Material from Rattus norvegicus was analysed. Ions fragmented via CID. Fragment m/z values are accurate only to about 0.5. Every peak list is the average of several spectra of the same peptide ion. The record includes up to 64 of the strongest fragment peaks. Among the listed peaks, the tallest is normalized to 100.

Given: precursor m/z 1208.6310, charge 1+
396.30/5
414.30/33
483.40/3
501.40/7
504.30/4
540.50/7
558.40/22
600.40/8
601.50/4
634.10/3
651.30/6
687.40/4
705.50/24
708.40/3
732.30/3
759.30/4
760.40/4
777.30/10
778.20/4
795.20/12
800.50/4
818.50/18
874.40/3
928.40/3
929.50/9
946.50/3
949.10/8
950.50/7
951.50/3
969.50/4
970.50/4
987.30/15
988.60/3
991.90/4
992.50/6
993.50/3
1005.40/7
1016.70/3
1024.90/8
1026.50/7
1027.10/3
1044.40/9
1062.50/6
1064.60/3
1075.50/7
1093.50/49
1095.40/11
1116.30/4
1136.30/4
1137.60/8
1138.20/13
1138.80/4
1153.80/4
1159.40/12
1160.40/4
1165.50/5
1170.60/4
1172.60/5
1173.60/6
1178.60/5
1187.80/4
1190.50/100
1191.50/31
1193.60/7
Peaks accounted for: 414.30 = y4, 558.40 = y6 +GS, 705.50 = y7 +F, 818.50 = y8 +L, 1093.50 = y10 +FQ, 795.20 = b7, 929.50 = y9-NH3, 777.30 = b7-H2O, 1044.40 = b10-H2O, 1190.50 = parent-H2O, 778.20 = b7-H2O iso1
Best hit: DFQLFGSPLGK
Certainty: 99%
Intensity explained: 48%; Bonds covered: 5 of 10; Source protein: Serotransferrin (Tf, P12346); Organism: Rattus norvegicus; Order taken from the database: F2-Q3, G6-S7, P8-K11